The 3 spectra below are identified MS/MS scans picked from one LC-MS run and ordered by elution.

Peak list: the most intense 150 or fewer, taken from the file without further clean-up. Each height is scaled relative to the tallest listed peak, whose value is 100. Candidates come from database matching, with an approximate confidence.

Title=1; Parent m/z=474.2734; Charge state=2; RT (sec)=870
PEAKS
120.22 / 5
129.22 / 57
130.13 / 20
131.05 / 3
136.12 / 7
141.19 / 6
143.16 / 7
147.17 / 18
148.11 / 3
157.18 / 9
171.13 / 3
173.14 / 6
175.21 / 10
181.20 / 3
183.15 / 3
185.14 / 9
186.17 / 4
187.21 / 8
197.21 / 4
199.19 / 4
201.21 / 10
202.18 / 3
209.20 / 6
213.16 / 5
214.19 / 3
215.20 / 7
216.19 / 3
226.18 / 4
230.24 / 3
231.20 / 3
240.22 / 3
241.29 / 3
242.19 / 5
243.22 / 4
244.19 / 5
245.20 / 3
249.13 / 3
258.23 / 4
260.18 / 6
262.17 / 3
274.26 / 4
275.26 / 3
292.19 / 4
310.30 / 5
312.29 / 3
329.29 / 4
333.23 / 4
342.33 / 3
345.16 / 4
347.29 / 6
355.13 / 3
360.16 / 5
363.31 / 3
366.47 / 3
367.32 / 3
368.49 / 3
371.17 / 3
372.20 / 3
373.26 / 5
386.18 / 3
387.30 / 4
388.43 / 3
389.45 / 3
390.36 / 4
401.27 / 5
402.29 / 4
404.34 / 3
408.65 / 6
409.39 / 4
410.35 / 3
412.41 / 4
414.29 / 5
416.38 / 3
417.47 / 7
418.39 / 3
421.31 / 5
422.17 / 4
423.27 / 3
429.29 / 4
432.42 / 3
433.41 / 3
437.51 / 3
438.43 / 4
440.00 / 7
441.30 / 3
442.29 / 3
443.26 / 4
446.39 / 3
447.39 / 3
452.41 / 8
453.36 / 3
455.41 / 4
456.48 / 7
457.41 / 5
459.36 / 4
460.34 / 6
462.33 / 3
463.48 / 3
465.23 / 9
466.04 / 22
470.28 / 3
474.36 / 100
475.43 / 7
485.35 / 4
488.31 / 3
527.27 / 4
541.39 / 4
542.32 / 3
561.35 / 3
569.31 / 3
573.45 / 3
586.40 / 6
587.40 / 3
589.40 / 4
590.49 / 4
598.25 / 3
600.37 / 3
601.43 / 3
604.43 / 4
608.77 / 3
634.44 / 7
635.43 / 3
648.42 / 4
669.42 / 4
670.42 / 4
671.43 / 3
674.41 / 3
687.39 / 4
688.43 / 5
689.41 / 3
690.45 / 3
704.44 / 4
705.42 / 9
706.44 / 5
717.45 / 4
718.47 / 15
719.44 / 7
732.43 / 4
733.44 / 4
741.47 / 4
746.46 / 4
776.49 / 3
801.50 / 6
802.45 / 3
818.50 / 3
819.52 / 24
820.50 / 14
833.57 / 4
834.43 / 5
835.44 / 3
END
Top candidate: KTEELSLK, 95%
Modified residues: none
Chemical formula: C41H74N10O15
Backbone bonds with an ion: 7 of 7
Protein match: Tight junction protein ZO-1-like (A0A913X555)
Species: Exaiptasia diaphana
Annotated peaks: 129.22 -> y1-H2O, 147.17 -> y1, 213.16 -> b2-NH3, 230.24 -> b2, 260.18 -> y2, 347.29 -> y3, 460.34 -> y4, 465.23 -> parent-H2O²⁺, 470.28 -> b4-H2O, 488.31 -> b4, 589.40 -> y5, 601.43 -> b5, 670.42 -> b6-H2O, 688.43 -> b6, 718.47 -> y6, 719.44 -> y6+i, 801.50 -> b7, 819.52 -> y7, 820.50 -> y7+i

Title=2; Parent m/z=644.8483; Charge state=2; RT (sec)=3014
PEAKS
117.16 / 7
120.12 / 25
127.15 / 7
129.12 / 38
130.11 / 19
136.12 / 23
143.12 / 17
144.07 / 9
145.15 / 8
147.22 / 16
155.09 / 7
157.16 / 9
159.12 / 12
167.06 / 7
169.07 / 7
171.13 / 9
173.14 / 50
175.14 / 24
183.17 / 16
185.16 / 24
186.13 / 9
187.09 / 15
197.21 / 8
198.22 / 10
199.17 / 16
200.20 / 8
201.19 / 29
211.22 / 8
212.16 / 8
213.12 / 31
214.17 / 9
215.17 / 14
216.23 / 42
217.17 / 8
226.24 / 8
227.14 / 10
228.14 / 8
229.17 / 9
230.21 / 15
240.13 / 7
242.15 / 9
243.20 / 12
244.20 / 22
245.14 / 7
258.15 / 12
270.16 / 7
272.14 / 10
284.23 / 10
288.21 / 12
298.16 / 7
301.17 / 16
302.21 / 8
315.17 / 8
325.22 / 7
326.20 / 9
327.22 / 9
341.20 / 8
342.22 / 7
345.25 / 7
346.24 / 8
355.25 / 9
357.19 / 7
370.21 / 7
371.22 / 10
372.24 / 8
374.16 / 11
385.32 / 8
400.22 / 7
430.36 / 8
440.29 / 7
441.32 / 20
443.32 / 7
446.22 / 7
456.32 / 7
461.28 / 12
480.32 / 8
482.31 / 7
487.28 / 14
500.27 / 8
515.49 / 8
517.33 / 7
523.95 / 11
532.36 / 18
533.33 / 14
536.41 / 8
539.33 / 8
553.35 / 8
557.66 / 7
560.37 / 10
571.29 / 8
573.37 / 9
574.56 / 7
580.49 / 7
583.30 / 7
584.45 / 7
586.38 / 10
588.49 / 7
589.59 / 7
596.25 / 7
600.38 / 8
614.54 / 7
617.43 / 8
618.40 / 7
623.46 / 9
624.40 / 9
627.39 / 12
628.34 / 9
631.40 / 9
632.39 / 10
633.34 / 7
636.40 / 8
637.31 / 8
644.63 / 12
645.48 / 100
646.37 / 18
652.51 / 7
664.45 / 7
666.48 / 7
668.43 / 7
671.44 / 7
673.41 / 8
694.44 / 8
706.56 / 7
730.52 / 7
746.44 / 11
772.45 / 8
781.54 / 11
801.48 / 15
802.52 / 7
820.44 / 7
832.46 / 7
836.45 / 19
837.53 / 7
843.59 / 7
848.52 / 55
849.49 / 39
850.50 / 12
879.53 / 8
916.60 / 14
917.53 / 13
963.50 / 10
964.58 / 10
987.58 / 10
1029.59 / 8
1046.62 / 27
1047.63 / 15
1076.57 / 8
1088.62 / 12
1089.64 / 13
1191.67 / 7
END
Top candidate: SITADGLVWGAAK, 99%
Modified residues: none
Chemical formula: C58H93N15O18
Backbone bonds with an ion: 8 of 12
Protein match: Elongation factor 1-delta (A0A913WZJ5)
Species: Exaiptasia diaphana
Annotated peaks: 129.12 -> y1-H2O, 147.22 -> y1, 159.12 -> Imm-W, 173.14 -> a2, 183.17 -> b2-H2O, 201.19 -> b2, 284.23 -> b3-H2O, 345.25 -> a4, 346.24 -> y4, 355.25 -> b4-H2O, 532.36 -> y5, 631.40 -> y6, 801.48 -> y8, 802.52 -> y8+i, 916.60 -> y9, 987.58 -> y10, 1088.62 -> y11

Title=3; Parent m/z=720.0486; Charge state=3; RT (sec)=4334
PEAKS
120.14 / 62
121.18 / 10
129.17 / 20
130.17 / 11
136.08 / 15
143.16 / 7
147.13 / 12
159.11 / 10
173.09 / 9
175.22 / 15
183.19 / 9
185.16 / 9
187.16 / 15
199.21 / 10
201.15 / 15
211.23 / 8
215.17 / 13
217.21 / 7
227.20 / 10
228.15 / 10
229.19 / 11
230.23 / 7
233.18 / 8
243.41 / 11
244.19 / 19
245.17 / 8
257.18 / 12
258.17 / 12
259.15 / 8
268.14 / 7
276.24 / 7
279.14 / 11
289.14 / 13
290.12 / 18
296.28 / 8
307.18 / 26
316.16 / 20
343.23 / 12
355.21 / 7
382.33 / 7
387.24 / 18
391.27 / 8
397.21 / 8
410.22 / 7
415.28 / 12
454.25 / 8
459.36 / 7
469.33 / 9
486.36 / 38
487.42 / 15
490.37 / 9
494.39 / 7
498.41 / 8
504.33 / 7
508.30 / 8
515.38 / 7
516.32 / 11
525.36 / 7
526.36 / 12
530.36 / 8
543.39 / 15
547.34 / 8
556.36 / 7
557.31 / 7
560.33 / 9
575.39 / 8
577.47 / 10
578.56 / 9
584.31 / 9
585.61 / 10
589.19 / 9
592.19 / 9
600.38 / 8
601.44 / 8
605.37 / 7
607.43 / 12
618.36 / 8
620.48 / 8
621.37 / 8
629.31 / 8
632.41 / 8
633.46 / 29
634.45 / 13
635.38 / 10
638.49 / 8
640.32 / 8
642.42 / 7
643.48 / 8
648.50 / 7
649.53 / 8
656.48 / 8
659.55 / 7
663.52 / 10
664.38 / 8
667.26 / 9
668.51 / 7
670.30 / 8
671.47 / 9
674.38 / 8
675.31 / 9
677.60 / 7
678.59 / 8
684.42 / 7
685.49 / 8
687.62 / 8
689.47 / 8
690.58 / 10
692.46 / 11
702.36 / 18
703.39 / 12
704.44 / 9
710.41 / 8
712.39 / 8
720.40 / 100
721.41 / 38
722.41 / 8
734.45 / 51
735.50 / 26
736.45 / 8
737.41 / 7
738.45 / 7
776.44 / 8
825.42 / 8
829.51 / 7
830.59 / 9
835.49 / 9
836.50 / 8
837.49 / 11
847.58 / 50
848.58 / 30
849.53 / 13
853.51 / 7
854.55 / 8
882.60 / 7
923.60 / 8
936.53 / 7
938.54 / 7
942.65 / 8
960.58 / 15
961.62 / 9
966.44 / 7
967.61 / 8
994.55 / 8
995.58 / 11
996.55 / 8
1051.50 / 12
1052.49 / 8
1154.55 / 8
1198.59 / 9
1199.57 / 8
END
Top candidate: VDKFQGFNDFILTFPITR, 99%
Modified residues: none
Chemical formula: C103H152N24O27
Backbone bonds with an ion: 14 of 17
Protein match: C2 domain-containing protein (A0A913XSE5)
Species: Exaiptasia diaphana
Annotated peaks: 120.14 -> Imm-F, 175.22 -> y1, 187.16 -> a2, 215.17 -> b2, 258.17 -> y2-H2O, 276.24 -> y2, 343.23 -> b3, 486.36 -> y4, 487.42 -> y4+i, 490.37 -> b4, 526.36 -> b9²⁺, 618.36 -> b5, 633.46 -> y5, 634.45 -> y5+i, 656.48 -> b11²⁺, 675.31 -> b6, 734.45 -> y6, 735.50 -> y6+i, 829.51 -> y7-H2O, 830.59 -> y7-NH3, 847.58 -> y7, 848.58 -> y7+i, 936.53 -> b8, 960.58 -> y8, 961.62 -> y8+i, 1051.50 -> b9, 1052.49 -> b9+i, 1198.59 -> b10, 1199.57 -> b10+i

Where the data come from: Sample: Exaiptasia diaphana. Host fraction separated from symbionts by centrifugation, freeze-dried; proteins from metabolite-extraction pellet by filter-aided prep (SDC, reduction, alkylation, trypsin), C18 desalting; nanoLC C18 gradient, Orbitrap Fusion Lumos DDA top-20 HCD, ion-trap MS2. enzyme=trypsin. Note that the data were acquired on Orbitrap Fusion Lumos with HCD fragmentation. Low-resolution MS/MS; allow 0.5 m/z on fragment masses.